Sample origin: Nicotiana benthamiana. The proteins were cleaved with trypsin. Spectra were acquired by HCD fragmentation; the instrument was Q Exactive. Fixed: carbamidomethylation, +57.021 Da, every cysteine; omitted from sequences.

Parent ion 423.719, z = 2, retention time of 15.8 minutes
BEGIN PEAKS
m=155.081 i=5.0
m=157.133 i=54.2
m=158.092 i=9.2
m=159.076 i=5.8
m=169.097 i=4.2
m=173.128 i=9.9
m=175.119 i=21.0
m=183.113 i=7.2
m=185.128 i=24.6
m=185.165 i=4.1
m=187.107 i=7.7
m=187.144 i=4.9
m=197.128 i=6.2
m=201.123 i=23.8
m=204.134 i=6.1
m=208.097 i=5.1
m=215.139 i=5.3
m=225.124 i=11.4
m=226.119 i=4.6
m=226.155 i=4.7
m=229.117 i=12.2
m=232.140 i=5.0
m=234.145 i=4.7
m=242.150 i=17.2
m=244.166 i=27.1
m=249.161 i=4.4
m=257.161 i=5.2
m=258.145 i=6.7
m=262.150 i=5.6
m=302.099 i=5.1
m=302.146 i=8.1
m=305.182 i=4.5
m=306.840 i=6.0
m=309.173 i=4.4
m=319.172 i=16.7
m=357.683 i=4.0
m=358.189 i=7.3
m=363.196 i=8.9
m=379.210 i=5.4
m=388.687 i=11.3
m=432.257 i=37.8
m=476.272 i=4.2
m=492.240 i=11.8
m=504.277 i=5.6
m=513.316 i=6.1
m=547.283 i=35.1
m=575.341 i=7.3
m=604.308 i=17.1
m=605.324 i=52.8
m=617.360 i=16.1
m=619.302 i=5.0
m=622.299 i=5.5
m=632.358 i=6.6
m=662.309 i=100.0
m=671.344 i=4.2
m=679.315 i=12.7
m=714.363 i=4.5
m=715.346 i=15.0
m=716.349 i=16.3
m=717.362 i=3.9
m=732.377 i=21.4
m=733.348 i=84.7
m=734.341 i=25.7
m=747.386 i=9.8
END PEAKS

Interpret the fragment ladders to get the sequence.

Precursor m/z 423.719 at 2+ works out to 845.423 Da neutral mass.

Beginning at water plus a proton (19.018), read the y ions from the C-terminus:
y1 175.119: +156.101 = R
y2 232.140: +57.021 = G
y3 319.172: +87.032 = S
y4 432.257: +113.085 = L/I
y5 547.283: +115.026 = D
y6 662.309: +115.026 = D
y7 733.348: +71.039 = A
From the last y ion to the whole peptide (MH+): 113.08 = L/I

Peptide: LADDLSGR | calculated mass: 845.424 Da. The ladders do not distinguish L from I.

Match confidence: 99%
Assigned peaks: 157.133 -> a2 | 158.092 -> y1-NH3 | 173.128 -> int(LS-CO) | 175.119 -> y1 | 183.113 -> int(LS-H2O) | 185.128 -> b2 | 201.123 -> int(LS) | 229.117 -> int(DL) | 232.140 -> y2 | 258.145 -> int(LSG) | 302.099 -> int(ADD) | 302.146 -> y3-NH3 | 319.172 -> y3 | 432.257 -> y4 | 547.283 -> y5 | 662.309 -> y6 | 733.348 -> y7